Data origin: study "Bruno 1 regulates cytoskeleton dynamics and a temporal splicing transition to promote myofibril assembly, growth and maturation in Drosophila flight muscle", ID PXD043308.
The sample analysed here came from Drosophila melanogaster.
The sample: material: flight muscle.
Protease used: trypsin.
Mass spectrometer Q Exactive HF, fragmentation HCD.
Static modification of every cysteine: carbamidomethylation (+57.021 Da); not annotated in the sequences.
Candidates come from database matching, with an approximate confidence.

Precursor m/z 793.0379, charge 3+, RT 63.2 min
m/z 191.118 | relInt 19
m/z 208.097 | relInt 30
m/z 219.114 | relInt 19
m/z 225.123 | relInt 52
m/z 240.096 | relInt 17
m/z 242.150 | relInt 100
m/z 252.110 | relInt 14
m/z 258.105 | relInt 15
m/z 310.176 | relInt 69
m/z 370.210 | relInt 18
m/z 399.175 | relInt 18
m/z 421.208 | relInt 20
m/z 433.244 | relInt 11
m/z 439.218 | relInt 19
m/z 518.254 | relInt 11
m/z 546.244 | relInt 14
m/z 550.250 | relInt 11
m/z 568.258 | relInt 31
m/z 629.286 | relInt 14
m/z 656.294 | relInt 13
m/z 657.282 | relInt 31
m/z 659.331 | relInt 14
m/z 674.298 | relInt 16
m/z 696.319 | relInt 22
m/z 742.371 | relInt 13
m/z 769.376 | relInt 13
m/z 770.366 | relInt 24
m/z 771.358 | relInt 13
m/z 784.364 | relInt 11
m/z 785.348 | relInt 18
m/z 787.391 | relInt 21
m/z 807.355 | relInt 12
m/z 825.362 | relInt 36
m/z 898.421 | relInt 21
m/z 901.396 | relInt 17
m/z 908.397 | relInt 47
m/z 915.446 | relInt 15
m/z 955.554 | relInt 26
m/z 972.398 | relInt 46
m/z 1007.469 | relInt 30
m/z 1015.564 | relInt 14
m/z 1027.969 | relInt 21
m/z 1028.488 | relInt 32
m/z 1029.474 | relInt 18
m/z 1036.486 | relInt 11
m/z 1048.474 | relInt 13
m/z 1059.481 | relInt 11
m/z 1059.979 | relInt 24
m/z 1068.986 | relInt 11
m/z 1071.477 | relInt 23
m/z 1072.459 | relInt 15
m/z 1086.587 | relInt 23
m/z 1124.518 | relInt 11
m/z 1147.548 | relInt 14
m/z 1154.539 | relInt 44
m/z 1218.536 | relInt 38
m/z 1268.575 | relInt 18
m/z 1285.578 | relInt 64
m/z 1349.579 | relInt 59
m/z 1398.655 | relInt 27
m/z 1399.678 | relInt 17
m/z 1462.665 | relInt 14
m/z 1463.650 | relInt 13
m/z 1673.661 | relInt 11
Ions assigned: [(225.123, "b(2)-NH3"), (242.150, "b(2)"), (252.110, "int. NH"), (310.176, "y(2)"), (370.210, "b(3)"), (399.175, "int. FNH"), (421.208, "y(3)-H2O"), (439.218, "y(3)"), (546.244, "int. FFNH"), (550.250, "y(4)-H2O"), (568.258, "y(4)"), (696.319, "y(5)"), (807.355, "y(6)-H2O"), (825.362, "y(6)"), (898.421, "b(7)-NH3"), (908.397, "y(7)-CH4SO"), (915.446, "b(7)"), (972.398, "y(7)"), (1007.469, "y(8)-CH4SO"), (1059.481, "y(16)-H2O++"), (1059.979, "y(16)-NH3++"), (1071.477, "y(8)"), (1154.539, "y(9)-CH4SO"), (1218.536, "y(9)"), (1285.578, "y(10)-CH4SO"), (1349.579, "y(10)"), (1398.655, "y(11)-CH4SO"), (1462.665, "y(11)")]
Sequence: LQQFFNHIMFVM[+15.9949]EQEEYK
Confidence: 99%
Modified residues: oxidation on M12
Monoisotopic mass: 2376.0919 Da
Error: -0.0 ppm
Matched intensity: 60%
Measured neutral mass: 2376.092 Da
Residues whose order the peaks leave open: L1-Q2, F4-H7, Y17-K18